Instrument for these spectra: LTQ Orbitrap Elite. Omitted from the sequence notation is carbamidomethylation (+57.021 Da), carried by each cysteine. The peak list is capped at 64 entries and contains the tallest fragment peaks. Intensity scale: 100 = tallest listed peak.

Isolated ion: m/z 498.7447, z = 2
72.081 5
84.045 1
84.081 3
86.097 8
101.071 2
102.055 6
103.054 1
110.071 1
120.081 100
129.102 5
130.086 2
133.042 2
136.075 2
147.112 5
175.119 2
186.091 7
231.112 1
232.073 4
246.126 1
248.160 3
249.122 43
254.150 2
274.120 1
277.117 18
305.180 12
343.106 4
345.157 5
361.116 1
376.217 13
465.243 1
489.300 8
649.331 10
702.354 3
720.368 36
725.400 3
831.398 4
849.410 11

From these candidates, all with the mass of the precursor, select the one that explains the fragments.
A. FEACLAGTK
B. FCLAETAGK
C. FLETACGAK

A
For the b and y ions, the match counts are 9 for A, 3 for B and 2 for C.

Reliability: confident
Peak assignments: {"120.081": "F immonium", "249.122": "a2+", "720.368": "y7+", "277.117": "b2+", "376.217": "y4+", "305.180": "y3+", "849.410": "y8+", "649.331": "y6+", "489.300": "y5+", "86.097": "L/I immonium", "102.055": "E immonium", "345.157": "internal ACL", "129.102": "y1-H2O+", "147.112": "y1+", "831.398": "y8-H2O+", "232.073": "internal AC", "343.106": "internal EAC-H2O", "84.081": "K-NH3 immonium", "702.354": "y7-H2O+", "248.160": "y2+", "130.086": "y1-NH3+", "133.042": "C(cam) immonium", "84.045": "E-H2O immonium", "361.116": "internal EAC", "246.126": "internal CL-CO", "274.120": "internal CL"}